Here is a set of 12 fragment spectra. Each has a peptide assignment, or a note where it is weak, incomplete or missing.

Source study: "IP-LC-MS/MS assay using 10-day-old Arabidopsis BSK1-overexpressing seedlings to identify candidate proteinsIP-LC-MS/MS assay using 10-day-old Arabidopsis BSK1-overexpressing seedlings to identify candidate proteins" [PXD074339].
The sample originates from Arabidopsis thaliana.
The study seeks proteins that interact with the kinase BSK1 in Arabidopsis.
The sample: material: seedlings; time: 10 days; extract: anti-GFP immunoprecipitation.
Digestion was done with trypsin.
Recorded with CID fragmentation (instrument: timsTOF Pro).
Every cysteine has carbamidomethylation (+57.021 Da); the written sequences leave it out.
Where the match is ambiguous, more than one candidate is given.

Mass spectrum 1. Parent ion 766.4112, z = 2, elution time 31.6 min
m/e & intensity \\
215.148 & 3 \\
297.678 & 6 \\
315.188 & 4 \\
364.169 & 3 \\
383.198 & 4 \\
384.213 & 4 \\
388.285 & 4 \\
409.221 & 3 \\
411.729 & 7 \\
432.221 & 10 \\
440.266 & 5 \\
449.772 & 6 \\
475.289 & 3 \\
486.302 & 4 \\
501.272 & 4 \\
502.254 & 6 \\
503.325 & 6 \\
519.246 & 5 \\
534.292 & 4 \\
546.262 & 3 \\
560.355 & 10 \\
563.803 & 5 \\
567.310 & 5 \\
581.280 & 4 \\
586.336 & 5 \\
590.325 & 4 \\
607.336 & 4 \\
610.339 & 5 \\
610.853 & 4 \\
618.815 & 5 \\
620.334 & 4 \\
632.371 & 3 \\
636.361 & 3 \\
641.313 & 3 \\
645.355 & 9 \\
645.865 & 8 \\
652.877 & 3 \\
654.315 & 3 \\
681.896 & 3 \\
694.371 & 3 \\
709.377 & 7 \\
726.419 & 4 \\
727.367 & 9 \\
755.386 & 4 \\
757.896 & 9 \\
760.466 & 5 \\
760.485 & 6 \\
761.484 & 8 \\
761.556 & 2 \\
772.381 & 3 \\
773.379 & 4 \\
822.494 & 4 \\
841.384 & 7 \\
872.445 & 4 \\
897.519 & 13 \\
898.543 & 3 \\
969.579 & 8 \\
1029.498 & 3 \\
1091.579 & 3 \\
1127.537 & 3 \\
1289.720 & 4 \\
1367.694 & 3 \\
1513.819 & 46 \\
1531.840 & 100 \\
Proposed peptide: ELASYAHSLGDKLK
Confidence: 0.90
Ions assigned:
| m/z | ion |
|---|---|
| 388.285 | y3 |
| 503.325 | y4 |
| 560.355 | y5 |
| 760.466 | y7 |
| 897.519 | y8 |
| 1289.720 | y12 |
| 645.355 | y12^2 |
| 772.381 | b7 |
| 1029.498 | b10 |
| 486.302 | y4-NH3 |
| 440.266 | y8-H2O^2 |
| 383.198 | b4-H2O |
| 546.262 | b5-H2O |
| 841.384 | b8-H2O |
| 1367.694 | b13-H2O |
| 757.896 | p-NH3^2 |

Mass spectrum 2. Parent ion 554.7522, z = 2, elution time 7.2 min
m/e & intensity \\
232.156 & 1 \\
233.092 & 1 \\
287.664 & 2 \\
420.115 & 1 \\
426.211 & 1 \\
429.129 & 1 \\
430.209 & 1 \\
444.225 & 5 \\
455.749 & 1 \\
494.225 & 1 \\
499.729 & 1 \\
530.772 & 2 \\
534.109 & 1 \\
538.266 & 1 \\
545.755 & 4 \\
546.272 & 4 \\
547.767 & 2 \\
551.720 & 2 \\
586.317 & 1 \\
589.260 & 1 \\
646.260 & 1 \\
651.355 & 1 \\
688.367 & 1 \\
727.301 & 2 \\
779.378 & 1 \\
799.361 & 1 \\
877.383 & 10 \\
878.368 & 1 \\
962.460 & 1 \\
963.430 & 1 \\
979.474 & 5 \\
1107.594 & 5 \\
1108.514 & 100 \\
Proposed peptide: EYSERPDGR
Confidence: 0.90
Ions assigned:
| m/z | ion |
|---|---|
| 444.225 | y4 |
| 979.474 | y8 |
| 877.383 | b7 |
| 426.211 | y4-H2O |
| 799.361 | y7-NH3 |
| 545.755 | p-H2O^2 |

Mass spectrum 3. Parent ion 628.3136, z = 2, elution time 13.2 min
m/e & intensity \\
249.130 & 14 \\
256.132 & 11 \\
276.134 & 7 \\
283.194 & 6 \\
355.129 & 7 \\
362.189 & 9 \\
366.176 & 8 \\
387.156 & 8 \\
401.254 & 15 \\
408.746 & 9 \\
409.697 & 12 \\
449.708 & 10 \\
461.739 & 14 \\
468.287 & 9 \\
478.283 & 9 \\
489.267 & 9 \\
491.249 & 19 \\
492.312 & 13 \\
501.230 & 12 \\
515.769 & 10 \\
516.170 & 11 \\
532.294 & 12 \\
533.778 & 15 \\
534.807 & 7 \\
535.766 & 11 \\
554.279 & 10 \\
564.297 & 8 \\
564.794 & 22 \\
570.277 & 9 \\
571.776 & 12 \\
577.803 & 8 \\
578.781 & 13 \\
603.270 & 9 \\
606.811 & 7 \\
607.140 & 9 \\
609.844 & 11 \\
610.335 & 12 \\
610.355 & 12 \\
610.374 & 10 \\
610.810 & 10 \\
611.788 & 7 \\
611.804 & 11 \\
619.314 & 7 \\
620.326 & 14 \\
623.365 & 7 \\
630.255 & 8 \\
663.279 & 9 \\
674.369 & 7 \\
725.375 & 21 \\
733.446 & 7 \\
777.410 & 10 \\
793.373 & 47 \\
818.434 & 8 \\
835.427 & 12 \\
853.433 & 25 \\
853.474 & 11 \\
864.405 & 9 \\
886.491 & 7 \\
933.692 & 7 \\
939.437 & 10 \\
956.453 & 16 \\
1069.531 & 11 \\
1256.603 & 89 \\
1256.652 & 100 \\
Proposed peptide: VSIYDNSSDKK
Confidence: 0.90
Ions assigned:
| m/z | ion |
|---|---|
| 564.297 | y5 |
| 793.373 | y7 |
| 1069.531 | y9 |
| 578.781 | y10^2 |
| 619.314 | p-H2O^2 |

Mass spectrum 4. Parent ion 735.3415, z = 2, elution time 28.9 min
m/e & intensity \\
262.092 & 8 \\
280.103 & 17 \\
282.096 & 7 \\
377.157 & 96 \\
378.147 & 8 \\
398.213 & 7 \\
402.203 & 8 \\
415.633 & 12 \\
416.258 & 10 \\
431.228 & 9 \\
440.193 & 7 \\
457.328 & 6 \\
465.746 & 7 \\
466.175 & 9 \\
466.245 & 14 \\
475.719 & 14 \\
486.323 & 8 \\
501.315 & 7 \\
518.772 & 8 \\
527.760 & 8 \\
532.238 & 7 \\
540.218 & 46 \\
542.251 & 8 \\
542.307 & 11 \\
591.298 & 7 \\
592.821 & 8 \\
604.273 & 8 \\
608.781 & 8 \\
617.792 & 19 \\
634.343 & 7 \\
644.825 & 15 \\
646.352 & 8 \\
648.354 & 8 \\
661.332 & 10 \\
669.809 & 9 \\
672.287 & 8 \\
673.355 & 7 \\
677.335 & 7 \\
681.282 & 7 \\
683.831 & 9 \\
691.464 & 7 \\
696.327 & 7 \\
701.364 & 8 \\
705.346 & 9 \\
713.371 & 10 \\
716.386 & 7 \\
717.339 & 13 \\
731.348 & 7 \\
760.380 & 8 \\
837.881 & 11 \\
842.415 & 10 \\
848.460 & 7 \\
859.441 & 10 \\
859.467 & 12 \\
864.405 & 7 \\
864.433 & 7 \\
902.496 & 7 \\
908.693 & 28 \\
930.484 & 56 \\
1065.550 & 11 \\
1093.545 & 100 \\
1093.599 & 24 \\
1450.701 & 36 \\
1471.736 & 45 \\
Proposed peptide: KTLAACDVAYPTC
Confidence: 0.90
Ions assigned:
| m/z | ion |
|---|---|
| 280.103 | y2 |
| 377.157 | y3 |
| 540.218 | y4 |
| 760.380 | b7 |
| 859.441 | b8 |
| 930.484 | b9 |
| 465.746 | b9^2 |
| 1093.545 | b10 |
| 262.092 | y2-H2O |
| 842.415 | b8-NH3 |
| 1065.550 | a10 |

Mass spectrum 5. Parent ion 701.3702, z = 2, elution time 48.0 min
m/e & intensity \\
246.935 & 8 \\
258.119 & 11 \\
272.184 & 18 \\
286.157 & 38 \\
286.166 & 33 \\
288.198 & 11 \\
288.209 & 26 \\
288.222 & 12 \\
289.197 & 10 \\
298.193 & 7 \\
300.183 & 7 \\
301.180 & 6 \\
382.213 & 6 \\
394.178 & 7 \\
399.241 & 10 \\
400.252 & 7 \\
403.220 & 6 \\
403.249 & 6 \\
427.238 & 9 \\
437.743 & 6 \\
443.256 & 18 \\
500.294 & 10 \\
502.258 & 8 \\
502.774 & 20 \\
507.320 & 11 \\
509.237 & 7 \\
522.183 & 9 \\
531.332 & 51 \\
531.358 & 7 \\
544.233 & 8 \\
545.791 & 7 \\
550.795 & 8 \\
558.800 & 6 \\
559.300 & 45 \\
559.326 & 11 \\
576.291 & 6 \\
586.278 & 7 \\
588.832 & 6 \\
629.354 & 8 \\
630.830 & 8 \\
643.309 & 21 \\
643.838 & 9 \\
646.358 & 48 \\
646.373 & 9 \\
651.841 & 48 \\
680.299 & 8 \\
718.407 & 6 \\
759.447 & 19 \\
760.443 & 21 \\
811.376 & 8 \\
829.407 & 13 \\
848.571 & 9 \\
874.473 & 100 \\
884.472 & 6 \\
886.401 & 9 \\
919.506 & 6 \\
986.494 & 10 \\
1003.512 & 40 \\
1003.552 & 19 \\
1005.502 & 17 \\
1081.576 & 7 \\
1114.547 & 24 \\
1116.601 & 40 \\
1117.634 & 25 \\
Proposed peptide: VWLEDLDKDLR
Confidence: 0.99
Ions assigned:
| m/z | ion |
|---|---|
| 288.198 | y2 |
| 531.332 | y4 |
| 646.358 | y5 |
| 759.447 | y6 |
| 874.473 | y7 |
| 437.743 | y7^2 |
| 1003.512 | y8 |
| 502.258 | y8^2 |
| 1116.601 | y9 |
| 558.800 | y9^2 |
| 651.841 | y10^2 |
| 286.157 | b2 |
| 399.241 | b3 |
| 643.309 | b5 |
| 1114.547 | b9 |
| 986.494 | y8-NH3 |

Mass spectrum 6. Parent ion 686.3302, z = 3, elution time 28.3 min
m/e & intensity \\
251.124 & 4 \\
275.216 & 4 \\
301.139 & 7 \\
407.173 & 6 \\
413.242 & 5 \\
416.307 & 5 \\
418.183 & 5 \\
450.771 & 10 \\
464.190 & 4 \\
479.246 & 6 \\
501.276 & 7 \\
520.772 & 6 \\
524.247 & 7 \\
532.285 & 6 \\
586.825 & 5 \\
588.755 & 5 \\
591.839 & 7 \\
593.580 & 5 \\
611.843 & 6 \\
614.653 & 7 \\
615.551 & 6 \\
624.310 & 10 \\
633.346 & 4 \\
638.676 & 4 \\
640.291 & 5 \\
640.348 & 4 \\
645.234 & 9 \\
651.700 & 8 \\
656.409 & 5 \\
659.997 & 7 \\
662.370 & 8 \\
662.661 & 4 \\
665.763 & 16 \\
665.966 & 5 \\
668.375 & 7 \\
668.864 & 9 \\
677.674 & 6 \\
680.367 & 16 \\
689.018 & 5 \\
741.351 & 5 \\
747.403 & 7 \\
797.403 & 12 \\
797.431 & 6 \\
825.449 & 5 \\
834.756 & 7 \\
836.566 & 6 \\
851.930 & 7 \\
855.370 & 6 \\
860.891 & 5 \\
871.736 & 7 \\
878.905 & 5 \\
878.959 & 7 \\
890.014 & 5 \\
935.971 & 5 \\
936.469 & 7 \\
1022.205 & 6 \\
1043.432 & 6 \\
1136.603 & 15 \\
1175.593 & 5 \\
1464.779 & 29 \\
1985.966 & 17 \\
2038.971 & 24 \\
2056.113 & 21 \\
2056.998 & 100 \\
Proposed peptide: ADNYEEAKHYYQELKR
Confidence: 0.90
Ions assigned:
| m/z | ion |
|---|---|
| 416.307 | y3 |
| 1136.603 | y8 |
| 668.375 | y10^2 |
| 1464.779 | y11 |
| 935.971 | y14^2 |
| 1985.966 | y15 |
| 662.661 | y15^3 |
| 2056.998 | p |
| 936.469 | y14^2 M+1 |

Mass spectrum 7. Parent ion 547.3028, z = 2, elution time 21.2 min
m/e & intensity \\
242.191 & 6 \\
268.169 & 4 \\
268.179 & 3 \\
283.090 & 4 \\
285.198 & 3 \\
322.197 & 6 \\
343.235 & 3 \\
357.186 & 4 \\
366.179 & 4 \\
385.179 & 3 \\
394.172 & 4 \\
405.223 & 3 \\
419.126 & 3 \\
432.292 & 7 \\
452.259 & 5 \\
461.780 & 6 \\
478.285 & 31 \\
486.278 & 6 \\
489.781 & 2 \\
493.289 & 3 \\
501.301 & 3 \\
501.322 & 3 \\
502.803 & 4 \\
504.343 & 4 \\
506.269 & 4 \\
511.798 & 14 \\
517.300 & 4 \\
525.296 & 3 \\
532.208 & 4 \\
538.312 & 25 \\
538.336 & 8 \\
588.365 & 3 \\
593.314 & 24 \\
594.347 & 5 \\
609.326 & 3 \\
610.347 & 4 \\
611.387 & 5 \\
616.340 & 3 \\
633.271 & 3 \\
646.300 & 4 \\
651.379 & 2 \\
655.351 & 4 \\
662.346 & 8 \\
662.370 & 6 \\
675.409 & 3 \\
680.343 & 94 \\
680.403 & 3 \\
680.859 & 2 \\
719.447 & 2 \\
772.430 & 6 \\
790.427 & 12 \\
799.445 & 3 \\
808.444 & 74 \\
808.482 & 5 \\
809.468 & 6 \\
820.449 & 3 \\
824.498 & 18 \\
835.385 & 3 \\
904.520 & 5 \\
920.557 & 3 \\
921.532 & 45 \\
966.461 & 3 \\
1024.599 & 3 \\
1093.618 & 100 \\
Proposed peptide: ATLKSDGVFR
Confidence: 0.99
Ions assigned:
| m/z | ion |
|---|---|
| 322.197 | y2 |
| 478.285 | y4 |
| 593.314 | y5 |
| 680.343 | y6 |
| 808.444 | y7 |
| 921.532 | y8 |
| 511.798 | y9^2 |
| 616.340 | b6 |
| 772.430 | b8 |
| 790.427 | y7-H2O |
| 452.259 | y8-H2O^2 |
| 268.169 | b3-H2O |
| 655.351 | b7-H2O |
| 538.312 | p-H2O^2 |
| 1093.618 | p |
| 242.191 | int LK |

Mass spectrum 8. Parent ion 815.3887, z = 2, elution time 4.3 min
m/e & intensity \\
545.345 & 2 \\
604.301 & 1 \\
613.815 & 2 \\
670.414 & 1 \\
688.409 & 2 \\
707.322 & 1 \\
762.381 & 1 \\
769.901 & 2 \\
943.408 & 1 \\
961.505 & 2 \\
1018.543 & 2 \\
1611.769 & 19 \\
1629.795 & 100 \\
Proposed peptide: CKDAHGHHAQEALR
Confidence: 0.60
Ions assigned:
| m/z | ion |
|---|---|
| 961.505 | y8 |
| 613.815 | y11^2 |
| 943.408 | b8 |

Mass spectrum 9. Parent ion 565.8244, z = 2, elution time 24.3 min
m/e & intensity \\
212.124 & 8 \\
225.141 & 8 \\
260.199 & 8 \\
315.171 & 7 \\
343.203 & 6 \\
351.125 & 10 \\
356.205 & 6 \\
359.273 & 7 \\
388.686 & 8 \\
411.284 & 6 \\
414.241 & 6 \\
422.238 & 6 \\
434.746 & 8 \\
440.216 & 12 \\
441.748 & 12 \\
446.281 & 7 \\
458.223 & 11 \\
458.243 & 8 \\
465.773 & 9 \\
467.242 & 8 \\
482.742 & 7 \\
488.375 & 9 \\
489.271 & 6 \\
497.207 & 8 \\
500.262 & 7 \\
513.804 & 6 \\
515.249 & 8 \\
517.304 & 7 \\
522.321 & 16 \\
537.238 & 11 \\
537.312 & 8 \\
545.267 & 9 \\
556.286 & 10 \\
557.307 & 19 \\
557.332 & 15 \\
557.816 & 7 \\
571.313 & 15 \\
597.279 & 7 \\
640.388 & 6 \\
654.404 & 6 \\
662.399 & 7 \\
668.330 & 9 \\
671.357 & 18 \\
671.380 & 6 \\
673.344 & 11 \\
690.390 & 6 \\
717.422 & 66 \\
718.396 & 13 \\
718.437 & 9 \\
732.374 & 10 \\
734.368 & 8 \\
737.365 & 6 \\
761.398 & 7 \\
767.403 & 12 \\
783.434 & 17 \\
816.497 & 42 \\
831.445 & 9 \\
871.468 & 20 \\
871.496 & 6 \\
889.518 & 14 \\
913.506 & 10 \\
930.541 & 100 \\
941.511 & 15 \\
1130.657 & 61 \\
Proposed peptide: SLNVDDKVIK
Confidence: 0.90
Ions assigned:
| m/z | ion |
|---|---|
| 260.199 | y2 |
| 359.273 | y3 |
| 717.422 | y6 |
| 816.497 | y7 |
| 930.541 | y8 |
| 465.773 | y8^2 |
| 522.321 | y9^2 |
| 315.171 | b3 |
| 414.241 | b4 |
| 871.468 | b8 |
| 913.506 | y8-NH3 |
| 513.804 | y9-NH3^2 |
| 1130.657 | p |
| 343.203 | int DKV |

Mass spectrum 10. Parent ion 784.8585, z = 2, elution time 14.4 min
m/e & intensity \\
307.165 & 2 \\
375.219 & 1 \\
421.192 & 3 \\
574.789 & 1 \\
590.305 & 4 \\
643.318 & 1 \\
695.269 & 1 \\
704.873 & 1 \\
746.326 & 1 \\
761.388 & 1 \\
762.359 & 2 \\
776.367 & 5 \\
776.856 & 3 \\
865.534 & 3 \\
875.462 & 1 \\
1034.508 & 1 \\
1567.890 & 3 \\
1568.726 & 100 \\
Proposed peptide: RAFSQGNLCNNCK
Confidence: 0.90
Ions assigned:
| m/z | ion |
|---|---|
| 421.192 | y3 |
| 695.269 | y5 |
| 375.219 | b3 |
| 590.305 | b5 |

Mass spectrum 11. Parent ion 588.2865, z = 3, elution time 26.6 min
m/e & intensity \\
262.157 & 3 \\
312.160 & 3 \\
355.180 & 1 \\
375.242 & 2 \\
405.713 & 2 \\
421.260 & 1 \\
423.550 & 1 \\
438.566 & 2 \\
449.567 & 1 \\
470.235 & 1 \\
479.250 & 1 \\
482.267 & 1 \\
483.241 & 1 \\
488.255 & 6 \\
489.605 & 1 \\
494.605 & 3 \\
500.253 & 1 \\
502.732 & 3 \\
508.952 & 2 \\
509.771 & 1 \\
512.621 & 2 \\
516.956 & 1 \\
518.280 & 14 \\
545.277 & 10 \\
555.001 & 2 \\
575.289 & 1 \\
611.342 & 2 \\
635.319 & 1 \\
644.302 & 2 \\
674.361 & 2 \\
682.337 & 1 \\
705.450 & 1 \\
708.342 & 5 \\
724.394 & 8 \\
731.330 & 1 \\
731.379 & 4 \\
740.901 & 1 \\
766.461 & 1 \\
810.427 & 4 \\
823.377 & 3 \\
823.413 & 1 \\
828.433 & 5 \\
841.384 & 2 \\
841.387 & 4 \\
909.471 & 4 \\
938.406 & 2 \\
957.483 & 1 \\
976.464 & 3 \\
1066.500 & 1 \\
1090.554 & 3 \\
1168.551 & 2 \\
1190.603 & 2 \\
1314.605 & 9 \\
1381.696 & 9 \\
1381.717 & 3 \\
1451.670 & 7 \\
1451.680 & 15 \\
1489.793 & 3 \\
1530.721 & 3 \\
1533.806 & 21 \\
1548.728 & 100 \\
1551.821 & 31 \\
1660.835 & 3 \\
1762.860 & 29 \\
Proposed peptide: TLPHFTKDDYGPESR
Confidence: 0.99
Ions assigned:
| m/z | ion |
|---|---|
| 262.157 | y2 |
| 488.255 | y4 |
| 545.277 | y5 |
| 708.342 | y6 |
| 823.377 | y7 |
| 938.406 | y8 |
| 1066.500 | y9 |
| 1314.605 | y11 |
| 1451.670 | y12 |
| 1548.728 | y13 |
| 470.235 | y4-H2O |
| 1530.721 | y13-H2O |
| 1762.860 | p |
| 483.241 | int PHFT |
| 611.342 | int PHFTK |

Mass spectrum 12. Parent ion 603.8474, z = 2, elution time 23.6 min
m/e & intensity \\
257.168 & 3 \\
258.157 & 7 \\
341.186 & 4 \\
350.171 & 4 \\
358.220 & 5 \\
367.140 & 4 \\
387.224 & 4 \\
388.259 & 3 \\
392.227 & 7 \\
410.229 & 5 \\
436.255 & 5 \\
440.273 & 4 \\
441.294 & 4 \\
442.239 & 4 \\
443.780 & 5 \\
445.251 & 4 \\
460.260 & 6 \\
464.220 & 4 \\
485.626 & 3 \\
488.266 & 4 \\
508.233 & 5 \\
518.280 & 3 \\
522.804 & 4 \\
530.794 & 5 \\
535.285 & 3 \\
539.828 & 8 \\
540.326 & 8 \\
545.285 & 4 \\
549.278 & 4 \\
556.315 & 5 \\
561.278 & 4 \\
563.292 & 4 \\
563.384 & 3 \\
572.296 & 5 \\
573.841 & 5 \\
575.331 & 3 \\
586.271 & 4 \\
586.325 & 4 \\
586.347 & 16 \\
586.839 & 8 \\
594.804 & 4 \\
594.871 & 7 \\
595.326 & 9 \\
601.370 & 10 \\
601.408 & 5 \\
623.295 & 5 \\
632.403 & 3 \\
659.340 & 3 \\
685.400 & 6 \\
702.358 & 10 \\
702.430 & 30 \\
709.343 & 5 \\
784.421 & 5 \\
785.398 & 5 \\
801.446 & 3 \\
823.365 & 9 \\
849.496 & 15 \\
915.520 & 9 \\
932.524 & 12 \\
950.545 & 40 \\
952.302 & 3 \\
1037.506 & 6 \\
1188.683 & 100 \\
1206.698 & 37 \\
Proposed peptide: QKTFTNVLQK
Confidence: 0.99
Ions assigned:
| m/z | ion |
|---|---|
| 388.259 | y3 |
| 601.370 | y5 |
| 702.430 | y6 |
| 849.496 | y7 |
| 950.545 | y8 |
| 539.828 | y9^2 |
| 257.168 | b2 |
| 410.229 | b7^2 |
| 932.524 | b8 |
| 530.794 | b9^2 |
| 685.400 | y6-NH3 |
| 341.186 | b3-NH3 |
| 702.358 | b6-H2O |
| 801.446 | b7-H2O |
| 915.520 | b8-NH3 |
| 595.326 | p-NH3^2 |
| 1206.698 | p |
| 464.220 | int TFTN |
| 540.326 | y9^2 M+1 |